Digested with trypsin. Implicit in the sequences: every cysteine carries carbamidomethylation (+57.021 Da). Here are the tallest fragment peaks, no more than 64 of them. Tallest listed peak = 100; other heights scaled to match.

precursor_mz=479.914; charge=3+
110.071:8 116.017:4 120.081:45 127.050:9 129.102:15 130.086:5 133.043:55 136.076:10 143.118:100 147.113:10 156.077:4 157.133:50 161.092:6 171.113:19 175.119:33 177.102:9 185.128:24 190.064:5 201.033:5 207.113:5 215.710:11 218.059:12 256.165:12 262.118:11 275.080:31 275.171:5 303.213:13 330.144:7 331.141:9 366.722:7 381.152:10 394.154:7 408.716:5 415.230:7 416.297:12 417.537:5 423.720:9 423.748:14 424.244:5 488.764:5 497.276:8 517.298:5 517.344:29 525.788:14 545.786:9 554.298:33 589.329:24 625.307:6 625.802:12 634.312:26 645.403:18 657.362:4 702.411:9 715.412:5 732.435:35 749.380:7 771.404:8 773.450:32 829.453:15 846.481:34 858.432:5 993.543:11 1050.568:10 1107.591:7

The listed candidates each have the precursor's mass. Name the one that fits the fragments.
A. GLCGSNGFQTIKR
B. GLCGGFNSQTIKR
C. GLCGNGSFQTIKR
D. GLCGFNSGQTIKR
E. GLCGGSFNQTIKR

B, namely GLCGGFNSQTIKR.

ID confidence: 0.99
Matched peaks: 143.118 [a2], 133.043 [imm(C(cam))], 120.081 [imm(F)], 732.435 [y6], 846.481 [y7], 554.298 [y10++], 175.119 [y1], 275.080 [internal-CGG], 517.344 [y4], 634.312 [y11++], 171.113 [b2], 645.403 [y5], 829.453 [y7-NH3], 525.788 [y9++], 303.213 [y2], 625.802 [y11-NH3++], 218.059 [internal-CG], 416.297 [y3], 262.118 [internal-FN], 993.543 [y8], 1050.568 [y9], 545.786 [y10-NH3++], 331.141 [b3], 497.276 [y8++], 366.722 [y6++], 415.230 [y7-NH3++], 1107.591 [y10], 625.307 [y11-H2O++], 190.064 [internal-CG-CO], 715.412 [y6-NH3], 488.764 [y8-NH3++]